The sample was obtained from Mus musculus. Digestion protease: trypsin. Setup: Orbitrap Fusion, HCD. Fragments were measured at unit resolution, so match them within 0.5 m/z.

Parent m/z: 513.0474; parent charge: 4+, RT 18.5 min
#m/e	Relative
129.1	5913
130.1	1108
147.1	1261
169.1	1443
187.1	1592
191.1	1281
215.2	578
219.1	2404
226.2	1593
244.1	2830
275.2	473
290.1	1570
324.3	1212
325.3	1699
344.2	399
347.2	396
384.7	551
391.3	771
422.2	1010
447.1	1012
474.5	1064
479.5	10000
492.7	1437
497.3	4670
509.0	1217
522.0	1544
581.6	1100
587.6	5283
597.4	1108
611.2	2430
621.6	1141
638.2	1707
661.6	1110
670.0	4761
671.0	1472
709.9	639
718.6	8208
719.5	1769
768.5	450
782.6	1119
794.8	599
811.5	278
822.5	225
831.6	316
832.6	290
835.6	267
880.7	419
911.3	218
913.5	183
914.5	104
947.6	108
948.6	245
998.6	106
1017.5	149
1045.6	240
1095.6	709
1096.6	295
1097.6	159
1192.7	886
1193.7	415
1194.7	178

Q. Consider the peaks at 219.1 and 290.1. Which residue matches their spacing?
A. The separation is 71.0, consistent with alanine (A) at residue mass 71.0.

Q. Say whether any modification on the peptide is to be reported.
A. Yes, namely oxidation on M1.

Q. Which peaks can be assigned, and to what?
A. {"147.1": "y1", "244.1": "y2", "391.3": "y3", "913.5": "y8", "621.6": "y11^2", "670.0": "y12^2", "447.1": "y12^3", "718.6": "y13^2", "479.5": "y13^3", "782.6": "y14^2", "880.7": "y16^2", "587.6": "y16^3", "611.2": "y17^3", "219.1": "b2", "290.1": "b3", "129.1": "y1-H2O", "226.2": "y2-H2O", "597.4": "b6-NH3", "191.1": "a2", "914.5": "y8 iso1"}

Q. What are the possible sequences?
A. M[Oxidation]AAPVKPPATRPKPTVFPK
Probability: 0.99
Other candidates: none

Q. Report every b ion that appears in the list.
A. b2 and b3.

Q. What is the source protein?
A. SLIT-ROBO Rho GTPase-activating protein 2 (Srgap2, Q91Z67), residues 1030 to 1048.